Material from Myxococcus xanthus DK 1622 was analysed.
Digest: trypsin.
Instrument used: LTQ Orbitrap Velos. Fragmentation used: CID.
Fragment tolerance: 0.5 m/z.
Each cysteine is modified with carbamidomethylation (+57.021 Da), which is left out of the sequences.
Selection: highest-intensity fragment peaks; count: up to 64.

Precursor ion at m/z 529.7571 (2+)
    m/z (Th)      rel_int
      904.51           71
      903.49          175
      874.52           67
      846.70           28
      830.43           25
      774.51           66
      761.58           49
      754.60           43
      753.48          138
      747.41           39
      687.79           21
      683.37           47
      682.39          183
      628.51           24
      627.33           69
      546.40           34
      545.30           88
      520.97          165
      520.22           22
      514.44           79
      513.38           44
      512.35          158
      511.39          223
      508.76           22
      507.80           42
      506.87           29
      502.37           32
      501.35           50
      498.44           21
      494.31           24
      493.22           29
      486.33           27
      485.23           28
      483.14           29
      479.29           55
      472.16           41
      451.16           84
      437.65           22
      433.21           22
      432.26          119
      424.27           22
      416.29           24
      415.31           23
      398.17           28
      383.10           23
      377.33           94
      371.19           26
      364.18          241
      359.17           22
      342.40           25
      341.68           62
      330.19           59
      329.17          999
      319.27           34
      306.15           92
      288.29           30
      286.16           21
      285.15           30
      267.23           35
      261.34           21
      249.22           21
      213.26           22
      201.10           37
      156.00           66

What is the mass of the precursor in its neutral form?
Using (m/z − 1.00728) × 2, the mass is 1057.500 Da.

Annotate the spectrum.
y1 +H 156.00, y2 +E 285.15, y3 +F 432.26, y4 +L 545.30, y5 +H 682.39, y6 +A 753.48, y7^2 +F 451.16, b3 +TGF 306.15, b4 +A 377.33, b5 +H 514.44, b6 +L 627.33, b7 +F 774.51, b8 +E 903.49, y2-18 267.23, b3-18 288.29, b4-18 359.17, prec-18^2 520.97, y3 M+1 433.21, y4 M+1 546.40, b6 M+1 628.51, y5 M+1 683.37, y6 M+1 754.60, b8 M+1 904.51

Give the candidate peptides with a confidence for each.
TGFAHLFEH (prob. 99%)

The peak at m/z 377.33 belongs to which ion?
The annotation at m/z 377.33 is b4, which stands for the first 4 residues (TGFA), charge 1+.